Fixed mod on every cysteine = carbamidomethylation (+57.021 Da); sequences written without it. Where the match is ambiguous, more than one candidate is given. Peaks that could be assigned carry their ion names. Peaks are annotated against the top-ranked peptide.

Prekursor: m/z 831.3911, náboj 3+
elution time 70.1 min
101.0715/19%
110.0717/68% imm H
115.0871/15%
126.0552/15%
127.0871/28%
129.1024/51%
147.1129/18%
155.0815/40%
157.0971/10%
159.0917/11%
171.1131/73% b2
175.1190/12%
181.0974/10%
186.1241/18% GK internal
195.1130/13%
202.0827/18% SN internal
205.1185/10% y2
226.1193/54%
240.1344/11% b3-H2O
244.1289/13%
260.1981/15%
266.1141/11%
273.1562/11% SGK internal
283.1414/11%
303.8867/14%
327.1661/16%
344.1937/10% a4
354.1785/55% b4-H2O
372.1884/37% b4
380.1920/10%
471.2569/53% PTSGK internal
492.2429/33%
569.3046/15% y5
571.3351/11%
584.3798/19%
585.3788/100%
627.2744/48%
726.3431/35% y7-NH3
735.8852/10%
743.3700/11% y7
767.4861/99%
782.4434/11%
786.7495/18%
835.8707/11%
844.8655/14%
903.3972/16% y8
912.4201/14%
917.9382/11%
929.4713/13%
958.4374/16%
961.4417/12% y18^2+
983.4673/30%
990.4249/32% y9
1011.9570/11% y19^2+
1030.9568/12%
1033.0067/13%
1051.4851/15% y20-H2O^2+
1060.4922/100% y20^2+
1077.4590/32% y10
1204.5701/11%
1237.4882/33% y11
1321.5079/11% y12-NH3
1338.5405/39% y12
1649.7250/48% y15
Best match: LGSNPTSGKPTITCSSCSSHINSV picked at isotope +1
P(correct): 90%
Calculated mass: 2490.1479 Da
Bond coverage: 13 of 23
Organism: Homo sapiens
Neutral mass: 2491.151 Da (M+1 peak)
Order not fixed by the main ion series: L1-G2, S3-N4, S7-K9, P10-I12, H20-N22, S23-V24

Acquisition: The material is from Homo sapiens. Sample conditions: material: stimulated saliva; extract: LysC and trypsin digest; method: nano-LC C18 reversed phase, Q Exactive HF, top12 DDA HCD. Ions fragmented via HCD.